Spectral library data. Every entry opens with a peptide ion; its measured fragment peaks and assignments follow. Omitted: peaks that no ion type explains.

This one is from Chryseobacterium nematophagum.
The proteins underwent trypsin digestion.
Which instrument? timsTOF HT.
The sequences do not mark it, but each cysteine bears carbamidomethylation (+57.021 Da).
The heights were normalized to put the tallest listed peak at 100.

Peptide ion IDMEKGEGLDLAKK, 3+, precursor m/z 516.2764
346.25, 2 (y3)
459.33, 7 (y4)
521.30, 2 (y10-NH3++)
574.36, 10 (y5)
656.31, 1 (b6-H2O)
659.86, 25 (y12++)
744.46, 13 (y7)
803.36, 2 (b7)
832.39, 2 (a8)
860.39, 8 (b8)
873.51, 4 (y8)
912.52, 2 (y9-H2O)
930.53, 23 (y9)
973.47, 2 (b9)
1058.62, 20 (y10)
1070.48, 1 (b10-H2O)
1088.50, 3 (b10)
1169.66, 5 (y11-H2O)
1187.67, 10 (y11)
1300.70, 4 (y12-H2O)
1318.71, 45 (y12)
1433.73, 100 (y13)
1546.81, 4 (precursor)
Certainty: 0.99

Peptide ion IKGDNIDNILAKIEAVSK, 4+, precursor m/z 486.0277
282.18, 26 (b3-NH3)
333.21, 37 (y3)
343.16, 18 (int. DNI)
432.57, 18 (b12+++)
483.26, 35 (b9-H2O++)
528.28, 94 (b5)
533.29, 41 (y5)
548.31, 37 (y15+++)
593.36, 20 (y11++)
646.38, 34 (y6)
756.40, 21 (b7)
774.47, 100 (y7)
853.40, 16 (b8-NH3)
870.43, 20 (b8)
958.58, 46 (y9)
Certainty: 0.99

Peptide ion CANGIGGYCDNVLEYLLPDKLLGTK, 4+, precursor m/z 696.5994
276.06, 10 (int. CD)
403.14, 13 (b4)
488.23, 12 (a5)
489.18, 13 (int. CDNV)
516.22, 25 (b5)
573.25, 10 (b6)
602.27, 16 (a7)
613.24, 48 (b7-NH3)
630.27, 12 (b7)
686.40, 14 (y12-H2O++)
751.94, 18 (y13++)
765.33, 11 (a8)
775.33, 10 (b8-H2O)
776.31, 10 (b8-NH3)
793.33, 22 (b8)
858.50, 16 (y15++)
871.53, 85 (y8)
984.62, 28 (y9)
987.51, 24 (y17-NH3++)
1134.59, 14 (y20++)
1182.44, 15 (b11)
1260.75, 26 (y11)
1389.80, 57 (y12)
1502.89, 100 (y13)
1716.01, 21 (y15)
1812.99, 23 (y16-H2O)
1831.03, 86 (y16)
1991.05, 100 (y17)
Certainty: 0.99

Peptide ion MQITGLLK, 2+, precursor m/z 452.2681
260.20, 6 (y2)
272.16, 9 (int. ITG)
385.24, 9 (int. ITGL)
430.30, 17 (y4)
513.25, 2 (b5-H2O)
531.26, 4 (b5)
531.35, 37 (y5)
644.43, 100 (y6)
754.49, 13 (y7-H2O)
755.46, 59 (y7-NH3)
772.49, 55 (y7)
Certainty: 0.99

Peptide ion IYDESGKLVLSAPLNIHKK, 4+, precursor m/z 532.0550
412.27, 13 (y3)
504.31, 6 (y9++)
617.02, 7 (y17+++)
639.39, 25 (y5)
752.48, 15 (y6)
793.37, 6 (b7)
849.53, 100 (y7)
867.52, 6 (y16++)
920.57, 9 (y8)
1007.61, 8 (y9)
1849.07, 13 (y17)
2012.13, 32 (y18)
Certainty: 0.99